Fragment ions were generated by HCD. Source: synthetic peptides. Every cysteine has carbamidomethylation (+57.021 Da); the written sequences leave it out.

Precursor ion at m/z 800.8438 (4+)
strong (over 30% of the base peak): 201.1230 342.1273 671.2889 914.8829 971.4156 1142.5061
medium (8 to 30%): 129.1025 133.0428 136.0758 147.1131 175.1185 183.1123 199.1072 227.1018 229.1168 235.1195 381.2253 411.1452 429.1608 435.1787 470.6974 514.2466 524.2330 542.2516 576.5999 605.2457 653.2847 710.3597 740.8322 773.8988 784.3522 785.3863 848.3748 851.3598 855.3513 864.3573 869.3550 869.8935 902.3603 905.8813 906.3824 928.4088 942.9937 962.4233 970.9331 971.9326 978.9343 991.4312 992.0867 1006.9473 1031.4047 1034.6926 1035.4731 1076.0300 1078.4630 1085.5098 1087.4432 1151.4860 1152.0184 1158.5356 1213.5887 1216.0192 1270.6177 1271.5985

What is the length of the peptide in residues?
Peptide length = 28 residues.

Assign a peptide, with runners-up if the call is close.
EVPEDSLEECAITCSNSHGPYDSNQPHK 99%

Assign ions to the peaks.
129.1025 y1-H2O | 133.0428 imm C(cam) | 136.0758 imm Y | 147.1131 y1 | 199.1072 internal-PE-CO | 201.1230 a2 | 227.1018 internal-PE | 229.1168 b2 | 235.1195 internal-PH | 342.1273 internal-PED | 381.2253 y3 | 429.1608 internal-PEDS | 671.2889 internal-PEDSLE | 710.3597 y6 | 740.8322 y13^2 | 784.3522 y14^2 | 855.3513 y15-H2O^2 | 864.3573 y15^2 | 905.8813 y16-H2O^2 | 906.3824 y16-NH3^2 | 914.8829 y16^2 | 962.4233 y17-H2O^2 | 971.4156 y17^2 | 991.4312 y26^3 | 1006.9473 y18^2 | 1078.4630 y19-NH3^2 | 1085.5098 y9 | 1142.5061 y10 | 1151.4860 y20^2 | 1216.0192 y21^2